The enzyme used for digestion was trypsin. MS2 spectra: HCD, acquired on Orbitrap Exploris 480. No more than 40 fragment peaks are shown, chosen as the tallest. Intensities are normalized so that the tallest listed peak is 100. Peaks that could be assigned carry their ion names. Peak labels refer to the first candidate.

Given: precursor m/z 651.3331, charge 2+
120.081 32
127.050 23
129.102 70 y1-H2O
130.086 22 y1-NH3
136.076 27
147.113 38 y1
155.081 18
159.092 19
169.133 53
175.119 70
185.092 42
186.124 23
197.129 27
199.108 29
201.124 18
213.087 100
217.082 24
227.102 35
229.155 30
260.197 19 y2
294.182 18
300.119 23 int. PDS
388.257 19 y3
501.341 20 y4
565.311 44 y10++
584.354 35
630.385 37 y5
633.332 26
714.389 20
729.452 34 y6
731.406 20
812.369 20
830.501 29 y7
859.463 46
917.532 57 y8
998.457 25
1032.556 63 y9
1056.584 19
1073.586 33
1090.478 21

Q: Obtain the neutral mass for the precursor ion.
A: By the relation M = (m/z − 1.00728) × 2, M is 1300.652 Da.

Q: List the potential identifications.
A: {"GDPDSTVEIQLK": "99%"}

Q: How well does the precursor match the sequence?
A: Calculated m/z 651.3328 implies an error of +0.5 ppm.

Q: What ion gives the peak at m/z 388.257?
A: m/z 388.257, ion y3, the last 3 residues (QLK), charge 1+.

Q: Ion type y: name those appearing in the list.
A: y1, y2, y3, y4, y5, y6, y7, y8, y9 and y10.